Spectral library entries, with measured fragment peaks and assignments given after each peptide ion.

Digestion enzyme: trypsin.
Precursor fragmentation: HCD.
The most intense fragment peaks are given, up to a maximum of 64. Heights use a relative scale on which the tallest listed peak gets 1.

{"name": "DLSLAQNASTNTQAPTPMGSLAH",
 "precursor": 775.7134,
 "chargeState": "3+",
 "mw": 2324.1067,
 "peaks": [[171.1134,0.17,"int PT-CO"],[173.1285,0.14],[175.1197,0.13],[185.1293,0.20,"int LA"],[186.0880,0.09,"int NA"],[199.1086,0.17,"int PT"],[201.1068,0.08],[201.1235,0.75,"a2+"],[207.1139,0.14],[216.0982,0.12,"int TN"],[227.1156,0.14,"y2+"],[229.1196,0.35,"b2+"],[235.1084,0.08],[242.1500,0.09],[243.1106,0.09,"int QN"],[243.1349,0.09],[298.1062,0.09],[298.1400,0.53,"b3-H2O+"],[300.1549,0.11],[316.1168,0.09],[316.1520,0.24,"b3+"],[350.1339,0.13],[356.6761,0.27,"y7++"],[369.1772,0.10],[371.1938,0.08],[373.1541,0.09,"int PMGS"],[411.2247,0.20,"b4-H2O+"],[427.1971,0.08],[484.2541,0.12,"y5+"],[500.2739,0.10,"b5+"],[557.2766,0.15,"int PMGSLA"],[571.2610,0.10,"int PTPMGS"],[579.3269,0.11],[605.8029,0.11,"y12++"],[615.2963,0.10,"y6+"],[696.3351,0.15],[712.3442,0.87,"y7+"],[755.3763,0.14],[757.3669,0.08],[813.4061,0.18,"b8+"],[823.3886,0.10],[864.4622,0.10],[865.4437,0.09],[868.3821,0.42],[881.4077,0.09],[892.4326,0.17,"y9-H2O+"],[899.3951,0.09],[910.4462,1.00,"y9+"],[939.4152,0.59],[981.4853,0.30,"y10+"],[982.4755,0.17],[983.5005,0.10],[995.4879,0.09],[1019.5347,0.10],[1035.4764,0.21],[1036.4773,0.22],[1052.5000,0.14],[1092.5327,0.10,"y11-NH3+"],[1137.5438,0.11],[1167.5400,0.13],[1238.5510,0.11],[1318.7449,0.08],[1367.5980,0.11],[1514.6333,0.09]]}
Estimated confidence: high, 99%

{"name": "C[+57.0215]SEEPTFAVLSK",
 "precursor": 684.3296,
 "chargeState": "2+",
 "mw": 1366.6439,
 "peaks": [[101.0716,0.14],[102.0556,0.34,"immonium E"],[110.0719,0.24],[120.0812,0.35,"immonium F"],[129.0661,0.39],[129.1026,0.23,"y1-H2O+"],[130.0864,0.21,"y1-NH3+"],[133.0432,0.39,"a1+"],[136.0758,0.31],[139.0507,0.12],[147.0766,0.09],[147.1130,0.31,"y1+"],[157.0613,0.24],[175.0540,0.12],[175.1199,0.14],[183.1490,0.14],[199.1807,1.00],[200.1028,0.14],[212.1035,0.14],[220.0753,0.44,"a2+"],[227.1755,0.30],[230.0599,0.20,"b2-H2O+"],[234.1452,0.30,"y2+"],[240.0981,0.42],[241.0819,0.13],[248.0704,0.41,"b2+"],[258.1092,0.15],[259.0925,0.10],[283.1425,0.15],[297.1199,0.11],[299.1715,0.11],[314.1449,0.08],[319.1606,0.13],[328.1661,0.08],[347.2287,0.22,"y3+"],[359.1021,0.39,"b3-H2O+"],[377.1121,0.31,"b3+"],[387.1655,0.10],[417.2138,0.30,"int PTFA"],[429.2155,0.11],[430.1936,0.11],[446.2970,0.21,"y4+"],[447.2202,0.16],[506.1565,0.09,"b4+"],[516.2847,0.20,"int PTFAV"],[517.3475,0.11],[528.2466,0.09],[558.2512,0.16],[575.2786,0.14],[629.3665,0.09,"int PTFAVL"],[664.4044,0.08,"y6+"],[738.3416,0.32],[740.4354,0.10],[761.4463,0.11],[862.5054,0.61,"y8+"],[885.4074,0.32],[906.4847,0.23],[924.4979,0.09],[991.5530,0.11,"y9+"],[996.4470,0.12],[1013.4747,0.11],[1116.6187,0.22],[1120.5867,0.12,"y10+"],[1142.5126,0.36]]}
Estimated confidence: high, 99%